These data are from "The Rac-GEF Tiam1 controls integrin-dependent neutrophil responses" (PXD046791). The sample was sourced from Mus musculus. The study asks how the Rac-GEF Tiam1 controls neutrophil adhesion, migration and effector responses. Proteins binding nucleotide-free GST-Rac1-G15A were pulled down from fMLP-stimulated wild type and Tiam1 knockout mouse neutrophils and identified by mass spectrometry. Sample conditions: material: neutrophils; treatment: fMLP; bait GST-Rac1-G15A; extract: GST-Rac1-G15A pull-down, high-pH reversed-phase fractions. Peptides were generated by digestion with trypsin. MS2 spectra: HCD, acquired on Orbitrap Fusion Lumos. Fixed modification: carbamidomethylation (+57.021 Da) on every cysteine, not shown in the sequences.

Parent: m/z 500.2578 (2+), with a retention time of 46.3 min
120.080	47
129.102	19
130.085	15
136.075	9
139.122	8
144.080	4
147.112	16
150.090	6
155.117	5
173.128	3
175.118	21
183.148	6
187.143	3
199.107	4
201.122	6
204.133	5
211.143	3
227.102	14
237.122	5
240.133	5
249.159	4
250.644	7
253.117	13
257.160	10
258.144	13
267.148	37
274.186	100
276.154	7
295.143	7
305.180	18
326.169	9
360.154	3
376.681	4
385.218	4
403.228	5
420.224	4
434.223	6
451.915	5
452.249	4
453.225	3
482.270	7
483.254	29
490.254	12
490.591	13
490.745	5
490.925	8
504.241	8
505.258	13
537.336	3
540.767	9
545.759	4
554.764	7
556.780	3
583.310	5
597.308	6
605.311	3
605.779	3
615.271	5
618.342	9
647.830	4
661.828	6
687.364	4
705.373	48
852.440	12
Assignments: y1 +K 147.112, y2 +G 204.133, y3 +T 305.180, y4 +E 434.223, y5 +A 505.258, y6 +L 618.342, y7 +S 705.373, y8 +F 852.440, b2 +FF 295.143, y1-H2O 129.102, y1-NH3 130.085, y7-H2O 687.364, a2 267.148, immonium F 120.080
Peptide call: FFSLAETGK - 0.99
Formula: C47H70N10O14
Explained intensity: 37%
Cleavages seen: 8 of 8
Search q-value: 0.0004
Source protein: Neutrophil collagenase (Mmp8, O70138)
Protein positions: 69-77